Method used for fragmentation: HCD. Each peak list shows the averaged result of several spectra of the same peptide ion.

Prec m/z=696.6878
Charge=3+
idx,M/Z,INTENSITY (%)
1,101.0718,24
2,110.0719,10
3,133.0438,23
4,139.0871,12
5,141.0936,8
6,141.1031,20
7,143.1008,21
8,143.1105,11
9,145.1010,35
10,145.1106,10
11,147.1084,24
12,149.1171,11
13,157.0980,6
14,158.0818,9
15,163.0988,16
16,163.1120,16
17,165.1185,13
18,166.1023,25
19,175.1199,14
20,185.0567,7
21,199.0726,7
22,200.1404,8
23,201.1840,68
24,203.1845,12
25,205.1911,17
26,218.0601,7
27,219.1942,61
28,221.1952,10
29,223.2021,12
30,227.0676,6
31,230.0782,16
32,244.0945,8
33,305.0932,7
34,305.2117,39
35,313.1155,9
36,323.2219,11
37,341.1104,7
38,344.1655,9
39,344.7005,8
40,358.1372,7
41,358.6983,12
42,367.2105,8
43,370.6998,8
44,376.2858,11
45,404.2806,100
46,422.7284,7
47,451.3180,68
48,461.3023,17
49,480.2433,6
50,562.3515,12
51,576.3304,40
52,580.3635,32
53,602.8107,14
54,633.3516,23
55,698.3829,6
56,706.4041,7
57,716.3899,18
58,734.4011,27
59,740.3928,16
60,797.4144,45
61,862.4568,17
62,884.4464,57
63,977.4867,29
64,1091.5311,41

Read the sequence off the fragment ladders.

Precursor record: m/z 696.6878 | charge 3+ | neutral mass 2087.042 Da.

We read the y series from the C-terminus, starting from water plus a proton (19.018):
y1 451.3180: +432.3002 = K(+304.21)
y2 580.3635: +129.0455 = E
y 740.3928: +160.0293 = a gap that fits C + G (order open)
y 797.4144: +57.0216 = G
y 884.4464: +87.0320 = S
End of the y ladder to MH+: 1203.60 = residues left unassigned

The b ladder begins at 1.007 (a proton) and is read from the N-terminus:
b1 404.2806: +403.2733 = V with the terminal +304.21
b2 461.3023: +57.0217 = G
b3 576.3304: +115.0281 = D
b4 633.3516: +57.0212 = G
b5 734.4011: +101.0495 = T
b6 862.4568: +128.0557 = Q
b7 977.4867: +115.0299 = D
b8 1091.5311: +114.0444 = N

Between the cleavages of b 1091.5311 and y 884.4464, by the precursor mass: 113.08 = L/I

Partial sequence: (itraq8)-VGDGTQDNLSG[160.0293 Da]EK(itraq8). L is written for L/I.

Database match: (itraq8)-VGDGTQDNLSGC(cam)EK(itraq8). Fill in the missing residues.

C(cam) weighs 160.031, for the gap of 160.0293.
The whole peptide comes to 2087.041 Da, against 2087.042 measured.

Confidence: confident, 99%
Interpreted peaks: 101.0718 [Imm-Q] | 133.0438 [Imm-C(cam)] | 218.0601 [int. GC(cam)] | 230.0782 [int. DN] | 244.0945 [int. QD] | 305.0932 [int. SGC(cam)] | 305.2117 [whole tag] | 358.1372 [int. QDN] | 370.6998 [y3(2+)] | 376.2858 [a1] | 404.2806 [b1] | 451.3180 [y1] | 461.3023 [b2] | 562.3515 [y2-H2O] | 576.3304 [b3] | 580.3635 [y2] | 633.3516 [b4] | 706.4041 [a5] | 716.3899 [b5-H2O] | 734.4011 [b5] | 740.3928 [y3] | 797.4144 [y4] | 862.4568 [b6] | 884.4464 [y5] | 977.4867 [b7] | 1091.5311 [b8]